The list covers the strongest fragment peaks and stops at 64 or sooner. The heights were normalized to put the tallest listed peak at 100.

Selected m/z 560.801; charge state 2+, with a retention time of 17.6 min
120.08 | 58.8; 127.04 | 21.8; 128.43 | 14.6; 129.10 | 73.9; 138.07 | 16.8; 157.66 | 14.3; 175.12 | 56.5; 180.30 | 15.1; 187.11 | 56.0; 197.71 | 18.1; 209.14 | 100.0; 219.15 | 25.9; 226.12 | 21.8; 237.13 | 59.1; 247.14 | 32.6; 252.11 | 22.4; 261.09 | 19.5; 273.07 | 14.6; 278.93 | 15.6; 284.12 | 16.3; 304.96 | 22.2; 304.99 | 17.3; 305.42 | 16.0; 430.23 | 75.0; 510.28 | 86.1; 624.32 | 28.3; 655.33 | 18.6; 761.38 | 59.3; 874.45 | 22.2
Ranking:
1) VFIHNPHTR | confident, 99%
Chemical formula: C51H77N17O12; Share of listed intensity explained: 36%; Taxon: Mus musculus; Order not fixed by the main ion series: V1-F2, P6-T8
Ion assignments: 175.12 y(1)+, 510.28 y(4)+, 624.32 y(5)+, 761.38 y(6)+, 874.45 y(7)+, 247.14 b(2)+, 219.15 a(2)+, 120.08 imm F

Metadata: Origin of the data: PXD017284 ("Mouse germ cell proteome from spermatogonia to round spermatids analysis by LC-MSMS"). The biological material was derived from Mus musculus. Experimental condition: material: male germ cells; fraction: fraction 5. The sample was digested using trypsin. The mass spectrometer used was Q Exactive HF, with HCD as the fragmentation method.